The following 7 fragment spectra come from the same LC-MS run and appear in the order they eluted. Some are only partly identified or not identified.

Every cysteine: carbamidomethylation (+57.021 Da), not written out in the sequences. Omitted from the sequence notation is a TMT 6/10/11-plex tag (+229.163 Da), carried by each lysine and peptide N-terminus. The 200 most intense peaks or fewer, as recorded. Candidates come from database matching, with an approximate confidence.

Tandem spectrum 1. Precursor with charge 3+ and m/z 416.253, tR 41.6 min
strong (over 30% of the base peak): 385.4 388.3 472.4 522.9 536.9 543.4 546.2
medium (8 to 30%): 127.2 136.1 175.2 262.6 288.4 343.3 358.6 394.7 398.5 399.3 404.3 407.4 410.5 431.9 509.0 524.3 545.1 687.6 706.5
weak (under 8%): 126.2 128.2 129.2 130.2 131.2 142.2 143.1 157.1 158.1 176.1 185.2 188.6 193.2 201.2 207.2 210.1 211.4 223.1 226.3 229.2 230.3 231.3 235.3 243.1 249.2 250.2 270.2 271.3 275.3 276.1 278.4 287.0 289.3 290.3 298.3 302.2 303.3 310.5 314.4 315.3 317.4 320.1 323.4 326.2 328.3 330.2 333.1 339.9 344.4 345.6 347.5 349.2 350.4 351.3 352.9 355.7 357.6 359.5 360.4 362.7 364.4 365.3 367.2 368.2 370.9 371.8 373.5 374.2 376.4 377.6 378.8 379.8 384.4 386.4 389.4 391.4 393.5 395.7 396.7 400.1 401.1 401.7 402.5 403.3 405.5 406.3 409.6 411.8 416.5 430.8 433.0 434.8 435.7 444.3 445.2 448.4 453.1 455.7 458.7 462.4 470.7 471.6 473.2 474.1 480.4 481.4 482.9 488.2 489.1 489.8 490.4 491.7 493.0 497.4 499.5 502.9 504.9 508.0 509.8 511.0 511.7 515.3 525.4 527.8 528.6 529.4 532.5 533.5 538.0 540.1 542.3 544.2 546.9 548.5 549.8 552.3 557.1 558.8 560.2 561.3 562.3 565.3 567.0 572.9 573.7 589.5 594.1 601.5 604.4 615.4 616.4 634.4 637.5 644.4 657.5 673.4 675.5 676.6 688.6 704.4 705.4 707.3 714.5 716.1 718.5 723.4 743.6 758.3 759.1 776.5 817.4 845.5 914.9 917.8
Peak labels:
175.2	y1 +R
288.4	y2 +I
385.4	y3 +P
704.4	y5 +YR
388.3	y6^2 +A
343.3	b1 +L
472.4	b2 +E
543.4	b3 +A
706.5	b4 +Y
431.9	b5^2 +R
536.9	b7^2 +PI
315.3	a1
410.5	precursor-H2O^3
136.1	Y immonium
386.4	y3+i
473.2	b2+i
Assignment: LEAYRPIR
Probability correct: 99%
Alternatives: -
Intensity explained: 39%
Cleavages seen: 7 of 7
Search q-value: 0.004
Taxon: Mus musculus
Precursor neutral mass: 1245.737 Da

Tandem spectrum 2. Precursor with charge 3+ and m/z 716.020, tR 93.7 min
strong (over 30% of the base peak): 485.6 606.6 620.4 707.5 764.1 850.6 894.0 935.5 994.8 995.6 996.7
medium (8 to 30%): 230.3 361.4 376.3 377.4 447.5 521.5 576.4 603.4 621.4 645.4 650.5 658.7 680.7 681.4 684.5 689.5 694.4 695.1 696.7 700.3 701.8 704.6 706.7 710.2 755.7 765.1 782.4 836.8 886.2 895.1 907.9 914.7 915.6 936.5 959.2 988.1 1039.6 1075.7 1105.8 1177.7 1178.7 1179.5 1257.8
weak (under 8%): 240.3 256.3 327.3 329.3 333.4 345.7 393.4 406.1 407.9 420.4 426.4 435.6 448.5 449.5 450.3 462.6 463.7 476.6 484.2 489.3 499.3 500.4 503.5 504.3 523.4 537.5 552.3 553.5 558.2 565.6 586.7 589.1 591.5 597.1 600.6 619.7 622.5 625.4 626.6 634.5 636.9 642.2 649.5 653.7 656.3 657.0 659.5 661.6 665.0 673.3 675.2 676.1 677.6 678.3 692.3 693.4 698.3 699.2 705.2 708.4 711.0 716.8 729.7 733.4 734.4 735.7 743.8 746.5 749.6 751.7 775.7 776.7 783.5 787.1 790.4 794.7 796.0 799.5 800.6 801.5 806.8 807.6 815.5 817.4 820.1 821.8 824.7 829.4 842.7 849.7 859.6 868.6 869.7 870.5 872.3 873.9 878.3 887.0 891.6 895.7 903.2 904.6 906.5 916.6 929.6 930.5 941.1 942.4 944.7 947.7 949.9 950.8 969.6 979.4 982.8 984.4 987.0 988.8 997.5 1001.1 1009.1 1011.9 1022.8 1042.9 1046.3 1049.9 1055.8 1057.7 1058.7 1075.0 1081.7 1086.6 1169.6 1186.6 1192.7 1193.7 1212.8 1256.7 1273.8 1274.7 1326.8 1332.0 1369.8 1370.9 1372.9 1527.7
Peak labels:
376.3	y1 +K
447.5	y2 +A
870.5	y6
969.6	y7 +V
485.6	y7^2
606.6	y9^2 +LE
764.1	y11^2 +WE
361.4	b1 +M
620.4	b4 +SGD
935.5	b6 +WE
1177.7	b8 +LE
850.6	b13^2
886.2	b14^2 +A
681.4	y4-H2O
710.2	precursor-H2O^3
621.4	b4+i
936.5	b6+i
1178.7	b8+i
Assignment: MSGDWELEVNGTEAK and a sodium ion in place of a proton (+21.982 Da), position not fixed by the fragments
Probability correct: 90%
Alternatives: -
Taxon: Mus musculus
Precursor neutral mass: 2145.038 Da

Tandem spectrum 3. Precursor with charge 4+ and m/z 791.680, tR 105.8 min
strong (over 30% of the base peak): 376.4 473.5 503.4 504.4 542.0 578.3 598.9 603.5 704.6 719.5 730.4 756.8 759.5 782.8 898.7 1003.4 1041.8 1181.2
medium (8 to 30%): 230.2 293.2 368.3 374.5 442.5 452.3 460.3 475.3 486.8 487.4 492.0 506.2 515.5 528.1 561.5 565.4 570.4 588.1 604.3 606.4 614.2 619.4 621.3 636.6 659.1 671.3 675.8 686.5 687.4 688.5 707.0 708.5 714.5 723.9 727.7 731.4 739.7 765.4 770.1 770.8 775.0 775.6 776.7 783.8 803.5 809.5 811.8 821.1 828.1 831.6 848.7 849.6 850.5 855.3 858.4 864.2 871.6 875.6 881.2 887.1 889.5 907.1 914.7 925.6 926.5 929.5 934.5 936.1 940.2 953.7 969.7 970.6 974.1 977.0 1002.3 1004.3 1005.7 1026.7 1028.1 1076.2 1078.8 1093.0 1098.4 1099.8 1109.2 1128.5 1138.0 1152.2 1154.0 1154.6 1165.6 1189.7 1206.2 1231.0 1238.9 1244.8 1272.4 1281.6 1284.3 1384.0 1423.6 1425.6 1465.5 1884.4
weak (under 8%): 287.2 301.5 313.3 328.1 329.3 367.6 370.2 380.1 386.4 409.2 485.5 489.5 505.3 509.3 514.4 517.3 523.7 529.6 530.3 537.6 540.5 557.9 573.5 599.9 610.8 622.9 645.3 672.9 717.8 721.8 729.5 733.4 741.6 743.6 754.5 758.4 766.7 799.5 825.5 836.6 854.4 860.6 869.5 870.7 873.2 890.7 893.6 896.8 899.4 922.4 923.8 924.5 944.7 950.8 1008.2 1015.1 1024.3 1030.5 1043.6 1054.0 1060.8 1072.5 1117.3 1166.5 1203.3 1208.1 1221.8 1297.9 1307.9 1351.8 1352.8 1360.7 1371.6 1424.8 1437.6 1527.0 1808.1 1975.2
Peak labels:
376.4	y1 +K
504.4	y2 +Q
603.5	y3 +V
704.6	y4 +T
803.5	y5 +V
1060.8	y8 +LGS
1189.7	y9 +E
719.5	y11^2 +PE(+21.98)
756.8	y16^3
1297.9	y18^2 +YY
442.5	b2 +VL
570.4	b3 +Q
733.4	b4 +Y
864.2	b10^2
1975.2	b12 +PE(+21.98)
1109.2	b14^2 +EL
1138.0	b15^2 +G
1181.2	b16^2 +S
1231.0	b17^2 +V
1281.6	b18^2 +T
487.4	y2-NH3
686.5	y4-H2O
1351.8	b9-H2O
1272.4	b18-H2O^2
671.3	y10^2 or y14^3
505.3	y2+i
Assignment: VLQYYQESEKPEELGSVTVQK + a sodium ion in place of a proton (+21.982 Da) (site open)
Probability correct: 90%
Alternatives: -
Taxon: Mus musculus
Precursor neutral mass: 3162.691 Da

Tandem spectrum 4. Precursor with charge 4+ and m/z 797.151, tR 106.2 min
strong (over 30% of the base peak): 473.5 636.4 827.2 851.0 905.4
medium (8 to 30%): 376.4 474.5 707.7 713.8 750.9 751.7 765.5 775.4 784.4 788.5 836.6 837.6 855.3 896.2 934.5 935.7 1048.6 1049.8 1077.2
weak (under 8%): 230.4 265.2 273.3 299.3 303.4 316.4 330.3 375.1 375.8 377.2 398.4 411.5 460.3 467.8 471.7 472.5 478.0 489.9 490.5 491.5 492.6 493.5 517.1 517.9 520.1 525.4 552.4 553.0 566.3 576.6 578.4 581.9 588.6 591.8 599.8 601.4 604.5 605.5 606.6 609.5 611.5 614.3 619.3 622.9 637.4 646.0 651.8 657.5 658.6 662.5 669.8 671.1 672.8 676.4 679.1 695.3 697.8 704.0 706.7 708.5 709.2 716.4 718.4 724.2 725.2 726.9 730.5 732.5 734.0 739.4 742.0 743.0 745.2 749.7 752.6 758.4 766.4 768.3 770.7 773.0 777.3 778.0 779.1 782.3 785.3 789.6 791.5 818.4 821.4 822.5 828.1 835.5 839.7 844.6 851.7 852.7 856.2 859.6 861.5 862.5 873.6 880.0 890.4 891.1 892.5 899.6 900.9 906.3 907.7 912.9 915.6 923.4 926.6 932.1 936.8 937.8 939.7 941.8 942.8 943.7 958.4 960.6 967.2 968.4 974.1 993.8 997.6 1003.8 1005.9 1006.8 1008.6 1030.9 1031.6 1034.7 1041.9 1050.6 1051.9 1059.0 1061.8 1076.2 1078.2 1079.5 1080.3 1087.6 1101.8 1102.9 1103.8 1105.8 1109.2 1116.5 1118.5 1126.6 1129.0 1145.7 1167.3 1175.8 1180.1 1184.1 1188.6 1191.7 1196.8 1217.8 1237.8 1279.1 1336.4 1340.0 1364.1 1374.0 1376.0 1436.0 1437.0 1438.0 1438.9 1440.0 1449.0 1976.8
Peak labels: none
Assignment: unassigned
Precursor neutral mass: 3184.575 Da

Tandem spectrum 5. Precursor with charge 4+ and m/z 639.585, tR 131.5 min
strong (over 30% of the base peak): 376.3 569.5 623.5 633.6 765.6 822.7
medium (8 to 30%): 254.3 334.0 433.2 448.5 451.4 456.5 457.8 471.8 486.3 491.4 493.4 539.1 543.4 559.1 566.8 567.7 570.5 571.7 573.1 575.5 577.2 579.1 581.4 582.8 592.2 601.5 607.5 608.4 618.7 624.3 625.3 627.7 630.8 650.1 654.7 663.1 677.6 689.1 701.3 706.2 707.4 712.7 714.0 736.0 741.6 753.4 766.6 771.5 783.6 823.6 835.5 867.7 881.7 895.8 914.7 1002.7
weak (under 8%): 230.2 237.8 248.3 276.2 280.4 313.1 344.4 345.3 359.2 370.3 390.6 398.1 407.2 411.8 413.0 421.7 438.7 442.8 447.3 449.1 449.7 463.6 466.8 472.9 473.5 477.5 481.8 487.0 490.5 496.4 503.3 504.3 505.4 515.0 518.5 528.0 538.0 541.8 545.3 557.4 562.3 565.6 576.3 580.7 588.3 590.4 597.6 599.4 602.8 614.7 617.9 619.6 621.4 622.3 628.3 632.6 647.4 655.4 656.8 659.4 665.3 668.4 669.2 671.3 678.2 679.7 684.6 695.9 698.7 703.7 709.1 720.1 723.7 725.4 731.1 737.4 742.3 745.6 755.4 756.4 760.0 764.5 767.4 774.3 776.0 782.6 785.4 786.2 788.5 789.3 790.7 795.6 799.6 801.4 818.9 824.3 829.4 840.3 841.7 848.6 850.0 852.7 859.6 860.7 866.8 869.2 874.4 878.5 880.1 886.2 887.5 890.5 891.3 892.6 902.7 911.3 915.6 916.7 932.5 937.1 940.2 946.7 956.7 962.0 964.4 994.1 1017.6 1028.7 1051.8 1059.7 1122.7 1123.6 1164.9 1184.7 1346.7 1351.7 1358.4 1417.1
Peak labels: none
Assignment: no confident match
Precursor neutral mass: 2554.311 Da

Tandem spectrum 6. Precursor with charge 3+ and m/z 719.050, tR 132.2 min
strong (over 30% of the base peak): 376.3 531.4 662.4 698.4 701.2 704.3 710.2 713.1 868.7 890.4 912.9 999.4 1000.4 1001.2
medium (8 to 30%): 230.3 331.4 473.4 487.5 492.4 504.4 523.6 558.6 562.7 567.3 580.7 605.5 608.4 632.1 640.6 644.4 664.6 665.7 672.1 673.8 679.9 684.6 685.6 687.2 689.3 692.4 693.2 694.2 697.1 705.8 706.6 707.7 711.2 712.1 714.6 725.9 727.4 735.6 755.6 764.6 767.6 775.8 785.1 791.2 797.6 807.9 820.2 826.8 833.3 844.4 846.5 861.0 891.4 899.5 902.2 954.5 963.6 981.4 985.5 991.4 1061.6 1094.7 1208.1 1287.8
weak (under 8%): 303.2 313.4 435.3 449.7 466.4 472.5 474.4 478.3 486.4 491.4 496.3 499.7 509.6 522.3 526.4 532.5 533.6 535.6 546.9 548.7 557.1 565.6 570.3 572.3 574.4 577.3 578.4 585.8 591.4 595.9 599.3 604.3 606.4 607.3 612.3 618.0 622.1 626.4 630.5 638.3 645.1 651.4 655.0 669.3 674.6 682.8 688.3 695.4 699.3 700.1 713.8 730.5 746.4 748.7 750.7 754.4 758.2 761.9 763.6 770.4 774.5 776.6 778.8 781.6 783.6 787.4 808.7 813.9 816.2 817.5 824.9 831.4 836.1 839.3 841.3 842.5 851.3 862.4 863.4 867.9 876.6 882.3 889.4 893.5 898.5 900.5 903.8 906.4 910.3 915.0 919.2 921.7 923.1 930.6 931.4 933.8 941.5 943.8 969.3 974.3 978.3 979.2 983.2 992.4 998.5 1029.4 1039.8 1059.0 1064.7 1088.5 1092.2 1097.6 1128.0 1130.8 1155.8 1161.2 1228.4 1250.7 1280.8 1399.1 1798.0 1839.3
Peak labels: none
Assignment: no reliable match
Precursor neutral mass: 2154.128 Da

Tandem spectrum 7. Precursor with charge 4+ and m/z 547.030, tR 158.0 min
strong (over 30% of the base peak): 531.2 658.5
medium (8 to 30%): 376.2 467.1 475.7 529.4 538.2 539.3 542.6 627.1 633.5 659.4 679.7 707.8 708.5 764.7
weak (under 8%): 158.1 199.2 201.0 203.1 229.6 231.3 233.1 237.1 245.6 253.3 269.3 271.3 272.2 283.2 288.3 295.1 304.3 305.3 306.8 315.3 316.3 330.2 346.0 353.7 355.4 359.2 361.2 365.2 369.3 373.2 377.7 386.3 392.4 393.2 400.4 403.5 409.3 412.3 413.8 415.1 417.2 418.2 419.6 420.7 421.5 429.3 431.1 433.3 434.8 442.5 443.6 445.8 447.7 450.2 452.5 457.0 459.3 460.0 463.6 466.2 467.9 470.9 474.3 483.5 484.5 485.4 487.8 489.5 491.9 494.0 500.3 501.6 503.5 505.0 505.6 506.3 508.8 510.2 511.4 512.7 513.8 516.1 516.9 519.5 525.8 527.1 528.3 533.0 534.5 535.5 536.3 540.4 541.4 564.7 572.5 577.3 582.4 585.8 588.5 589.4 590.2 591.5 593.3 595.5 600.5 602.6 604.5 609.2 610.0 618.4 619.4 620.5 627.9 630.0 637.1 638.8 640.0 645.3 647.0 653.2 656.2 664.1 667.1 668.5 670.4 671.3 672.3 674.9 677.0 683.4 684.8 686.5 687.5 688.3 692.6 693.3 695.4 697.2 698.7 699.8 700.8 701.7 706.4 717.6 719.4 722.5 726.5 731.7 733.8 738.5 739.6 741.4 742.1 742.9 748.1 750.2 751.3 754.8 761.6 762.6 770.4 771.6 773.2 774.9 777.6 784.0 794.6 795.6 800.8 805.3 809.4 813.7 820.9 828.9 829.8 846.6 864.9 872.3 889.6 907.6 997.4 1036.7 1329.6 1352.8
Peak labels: none
Assignment: none found
Precursor neutral mass: 2184.091 Da

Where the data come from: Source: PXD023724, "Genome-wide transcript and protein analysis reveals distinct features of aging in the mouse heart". Sample from Mus musculus. Whole hearts lysed in SDS buffer, reduced/alkylated, methanol/chloroform precipitated, Lys-C/trypsin digested, TMT 10-plex labelled, basic reversed-phase fractionated into 24 fractions, LC-MS/MS on Orbitrap Fusion. Experimental condition: strain: Diversity Outbred; material: heart; mixed in run: 10 mice of ages 6, 12 and 18 months, both sexes. Proteins were cut into peptides with trypsin. Run on Orbitrap Fusion, fragmented with CID. Fragment m/z values are accurate only to about 0.5.